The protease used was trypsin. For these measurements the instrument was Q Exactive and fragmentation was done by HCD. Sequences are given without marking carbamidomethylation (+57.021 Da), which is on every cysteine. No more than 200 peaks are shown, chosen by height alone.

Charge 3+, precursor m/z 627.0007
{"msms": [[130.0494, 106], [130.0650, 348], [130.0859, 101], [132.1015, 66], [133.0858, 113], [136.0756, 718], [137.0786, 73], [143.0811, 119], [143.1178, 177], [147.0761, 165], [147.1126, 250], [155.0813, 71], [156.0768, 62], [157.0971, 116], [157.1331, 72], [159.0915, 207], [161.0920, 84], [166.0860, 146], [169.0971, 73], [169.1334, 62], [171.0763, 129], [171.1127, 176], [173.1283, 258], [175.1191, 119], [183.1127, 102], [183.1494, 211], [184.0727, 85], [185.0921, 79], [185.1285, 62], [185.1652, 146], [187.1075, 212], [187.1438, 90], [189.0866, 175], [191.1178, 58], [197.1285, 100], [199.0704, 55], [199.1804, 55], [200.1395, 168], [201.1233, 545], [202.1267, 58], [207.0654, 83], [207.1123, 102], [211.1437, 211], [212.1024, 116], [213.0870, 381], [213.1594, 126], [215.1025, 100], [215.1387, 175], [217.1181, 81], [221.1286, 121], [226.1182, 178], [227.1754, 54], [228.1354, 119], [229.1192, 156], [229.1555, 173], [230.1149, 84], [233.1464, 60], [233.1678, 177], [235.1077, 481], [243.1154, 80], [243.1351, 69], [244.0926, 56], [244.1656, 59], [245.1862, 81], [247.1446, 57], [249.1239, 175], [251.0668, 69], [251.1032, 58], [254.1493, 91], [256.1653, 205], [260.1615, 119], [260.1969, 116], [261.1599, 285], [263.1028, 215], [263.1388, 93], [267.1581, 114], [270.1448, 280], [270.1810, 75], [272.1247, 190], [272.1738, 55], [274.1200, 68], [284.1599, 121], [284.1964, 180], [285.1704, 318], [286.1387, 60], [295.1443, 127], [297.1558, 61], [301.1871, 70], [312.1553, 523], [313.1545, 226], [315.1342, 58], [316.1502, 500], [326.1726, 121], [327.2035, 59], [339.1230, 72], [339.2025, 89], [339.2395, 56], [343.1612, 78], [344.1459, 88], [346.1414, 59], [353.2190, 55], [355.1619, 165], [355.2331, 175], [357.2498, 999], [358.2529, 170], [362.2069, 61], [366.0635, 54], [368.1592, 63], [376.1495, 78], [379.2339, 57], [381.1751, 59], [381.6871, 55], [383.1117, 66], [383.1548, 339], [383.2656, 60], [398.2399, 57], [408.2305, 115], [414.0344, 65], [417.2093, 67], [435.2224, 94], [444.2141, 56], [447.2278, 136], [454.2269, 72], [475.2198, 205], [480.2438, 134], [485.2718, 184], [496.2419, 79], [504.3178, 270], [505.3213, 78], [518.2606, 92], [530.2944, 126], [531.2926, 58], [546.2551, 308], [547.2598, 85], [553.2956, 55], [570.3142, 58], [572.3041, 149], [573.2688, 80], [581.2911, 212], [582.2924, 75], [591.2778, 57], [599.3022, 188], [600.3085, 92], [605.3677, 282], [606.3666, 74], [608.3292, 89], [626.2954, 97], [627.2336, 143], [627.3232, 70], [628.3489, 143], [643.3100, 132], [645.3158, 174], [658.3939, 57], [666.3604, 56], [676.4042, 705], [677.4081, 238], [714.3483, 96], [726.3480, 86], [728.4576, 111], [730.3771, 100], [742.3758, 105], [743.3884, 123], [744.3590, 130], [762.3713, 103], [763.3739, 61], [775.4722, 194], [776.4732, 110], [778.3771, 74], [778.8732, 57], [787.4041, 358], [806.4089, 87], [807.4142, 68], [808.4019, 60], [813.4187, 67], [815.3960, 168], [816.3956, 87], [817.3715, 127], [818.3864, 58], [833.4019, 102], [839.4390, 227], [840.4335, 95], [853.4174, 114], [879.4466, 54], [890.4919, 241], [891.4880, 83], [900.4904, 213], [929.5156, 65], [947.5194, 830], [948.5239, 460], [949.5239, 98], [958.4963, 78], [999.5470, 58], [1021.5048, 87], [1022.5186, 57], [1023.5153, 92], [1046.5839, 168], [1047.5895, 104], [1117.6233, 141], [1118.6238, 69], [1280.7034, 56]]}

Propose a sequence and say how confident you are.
{"TSVPDVYAVGDVATFPLK": 0.99}

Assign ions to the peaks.
y1-NH3	130.09
imm. Y	136.08
imm. Y+i	137.08
y1	147.11
a2	161.09
b2-H2O	171.08
b2	189.09
internal AVG	228.14
a3	260.16
y2	260.20
b3-H2O	270.14
internal VGD	272.12
internal SVP	284.16
internal DVA	286.14
internal VPD	312.16
y3-H2O	339.24
internal AVGD	343.16
y3	357.25
y3+i	358.25
y7-H2O(2+)	379.23
internal PDVY	475.22
y4	504.32
y4+i	505.32
internal PDVYA	546.26
internal PDVYA+i	547.26
b6-H2O	581.29
b6-H2O+i	582.29
b6	599.30
b6+i	600.31
y5	605.37
y5+i	606.37
y6-H2O	658.39
y6	676.40
y6+i	677.41
b7-H2O	744.36
b7	762.37
b7+i	763.37
y7	775.47
y7+i	776.47
b8-H2O	815.40
b8-H2O+i	816.40
b8	833.40
y8	890.49
y8+i	891.49
y9-H2O	929.52
y9	947.52
y9+i	948.52
y9+2i	949.52
y10	1046.58
y10+i	1047.59
y11	1117.62
y11+i	1118.62